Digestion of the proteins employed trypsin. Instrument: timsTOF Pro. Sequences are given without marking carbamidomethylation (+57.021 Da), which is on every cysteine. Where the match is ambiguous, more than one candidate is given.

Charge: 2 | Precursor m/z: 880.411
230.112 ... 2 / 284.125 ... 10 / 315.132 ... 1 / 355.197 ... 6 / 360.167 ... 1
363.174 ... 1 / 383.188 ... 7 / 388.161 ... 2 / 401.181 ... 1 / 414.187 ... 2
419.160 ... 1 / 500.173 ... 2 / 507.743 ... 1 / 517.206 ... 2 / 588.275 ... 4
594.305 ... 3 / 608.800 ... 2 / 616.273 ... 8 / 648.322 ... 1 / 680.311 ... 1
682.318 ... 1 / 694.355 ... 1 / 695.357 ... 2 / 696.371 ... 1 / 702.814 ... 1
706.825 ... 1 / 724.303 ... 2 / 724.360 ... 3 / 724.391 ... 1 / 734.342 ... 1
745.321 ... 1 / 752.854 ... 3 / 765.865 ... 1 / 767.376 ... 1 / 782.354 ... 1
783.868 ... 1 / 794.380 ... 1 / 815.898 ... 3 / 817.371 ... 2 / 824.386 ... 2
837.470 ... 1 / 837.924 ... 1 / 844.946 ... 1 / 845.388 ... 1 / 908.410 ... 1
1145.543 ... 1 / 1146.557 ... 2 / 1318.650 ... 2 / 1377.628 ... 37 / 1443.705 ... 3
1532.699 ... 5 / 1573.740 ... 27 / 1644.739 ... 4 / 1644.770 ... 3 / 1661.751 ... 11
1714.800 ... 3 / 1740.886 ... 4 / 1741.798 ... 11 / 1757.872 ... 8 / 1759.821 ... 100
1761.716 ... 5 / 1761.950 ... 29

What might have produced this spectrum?
DAPVPDEELAEFYHK
Certainty: near certain

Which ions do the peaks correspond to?
y4 (594.305) | y6 (794.380) | y11 (1377.628) | y13 (1573.740) | y14 (1644.770) | b3 (284.125) | b4 (383.188) | b7 (724.303) | y11-H2O²⁺ (680.311) | a4 (355.197)